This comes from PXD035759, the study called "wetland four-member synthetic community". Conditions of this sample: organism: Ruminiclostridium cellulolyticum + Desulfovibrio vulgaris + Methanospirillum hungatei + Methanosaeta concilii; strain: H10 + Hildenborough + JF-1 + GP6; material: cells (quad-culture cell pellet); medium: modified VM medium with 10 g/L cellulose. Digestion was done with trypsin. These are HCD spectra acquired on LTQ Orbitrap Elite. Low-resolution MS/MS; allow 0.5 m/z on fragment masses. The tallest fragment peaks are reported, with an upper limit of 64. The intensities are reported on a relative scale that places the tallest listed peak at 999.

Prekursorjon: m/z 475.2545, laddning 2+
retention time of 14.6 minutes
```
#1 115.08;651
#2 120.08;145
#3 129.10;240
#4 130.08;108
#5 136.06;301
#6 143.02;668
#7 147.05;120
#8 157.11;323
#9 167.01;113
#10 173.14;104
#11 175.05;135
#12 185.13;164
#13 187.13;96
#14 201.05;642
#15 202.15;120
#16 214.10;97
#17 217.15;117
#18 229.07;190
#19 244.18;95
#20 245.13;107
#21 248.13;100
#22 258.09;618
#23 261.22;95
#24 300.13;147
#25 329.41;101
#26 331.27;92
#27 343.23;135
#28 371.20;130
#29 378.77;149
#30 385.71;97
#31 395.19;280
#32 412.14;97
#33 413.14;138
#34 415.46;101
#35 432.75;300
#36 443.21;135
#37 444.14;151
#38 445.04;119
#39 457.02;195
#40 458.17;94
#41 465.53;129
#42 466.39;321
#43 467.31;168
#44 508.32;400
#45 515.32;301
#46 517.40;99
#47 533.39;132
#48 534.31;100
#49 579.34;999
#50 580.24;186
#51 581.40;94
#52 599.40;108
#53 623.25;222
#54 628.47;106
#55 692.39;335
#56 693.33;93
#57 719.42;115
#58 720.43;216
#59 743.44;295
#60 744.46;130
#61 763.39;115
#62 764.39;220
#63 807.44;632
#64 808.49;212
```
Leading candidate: AADIAIM[Oxidation]TK - confident
Error: -0.6 ppm; Share of listed intensity explained: 44%; Bonds covered: 7 of 8; Source protein: Alcohol dehydrogenase, iron-containing (DVU_2405, Q729E6); Position in protein: 357-365; Species: Nitratidesulfovibrio vulgaris; Observed mass: 948.494 Da; Residues the ladder does not order: none
Explained peaks: a2 at 115.08, y1-H2O at 129.10, b2 at 143.02, y1 at 147.05, y2 at 248.13, b3 at 258.09, b4 at 371.20, y3 at 395.19, parent-H2O 2+ at 466.39, y4 at 508.32, y5 at 579.34, y5 iso1 at 580.24, y6 at 692.39, y6 iso1 at 693.33, y7 at 807.44, y7 iso1 at 808.49